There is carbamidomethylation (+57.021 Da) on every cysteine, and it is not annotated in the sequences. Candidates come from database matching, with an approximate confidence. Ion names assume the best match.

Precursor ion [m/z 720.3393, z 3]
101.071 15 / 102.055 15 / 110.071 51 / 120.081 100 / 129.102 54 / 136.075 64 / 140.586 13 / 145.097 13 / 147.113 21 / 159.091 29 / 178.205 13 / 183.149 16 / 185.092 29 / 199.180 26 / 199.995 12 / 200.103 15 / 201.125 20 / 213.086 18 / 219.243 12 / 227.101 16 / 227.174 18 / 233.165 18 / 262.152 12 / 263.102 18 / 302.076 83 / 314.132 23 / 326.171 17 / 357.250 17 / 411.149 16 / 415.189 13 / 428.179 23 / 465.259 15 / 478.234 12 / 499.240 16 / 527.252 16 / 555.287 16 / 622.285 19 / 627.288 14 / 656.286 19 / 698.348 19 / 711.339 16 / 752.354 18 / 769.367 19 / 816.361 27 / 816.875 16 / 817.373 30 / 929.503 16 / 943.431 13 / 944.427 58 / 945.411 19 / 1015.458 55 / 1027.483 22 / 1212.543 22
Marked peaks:
Q immonium: 101.071
E immonium: 102.055
H immonium: 110.071
F immonium: 120.081
a2: 185.092
internal AQ: 200.103
b2: 213.086
y2: 262.152
internal FD: 263.102
b3: 314.132
b4-NH3: 411.149
b4: 428.179
b5: 527.252
y11 2+: 622.285
b6: 656.286
y13 2+: 752.354
b7: 769.367
y7: 816.361
y14 2+: 816.875
y14 2+ isotope: 817.373
y8: 944.427
y9: 1015.458
Best match: DPTNVELFDIAQSNSEHSR
Match probability: 99%
Elemental formula: C90H139N27O35 | Calculated mass: 2157.9927 Da | Precursor error: +1.6 ppm | Share of listed intensity explained: 47% | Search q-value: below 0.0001 | Measured neutral mass: 2157.996 Da

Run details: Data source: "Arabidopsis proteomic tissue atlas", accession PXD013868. Sample organism: Arabidopsis thaliana. Sample details: strain: Columbia-0; genotype: wild type. The proteins were cleaved with trypsin. MS/MS on Q Exactive HF, fragmentation by HCD.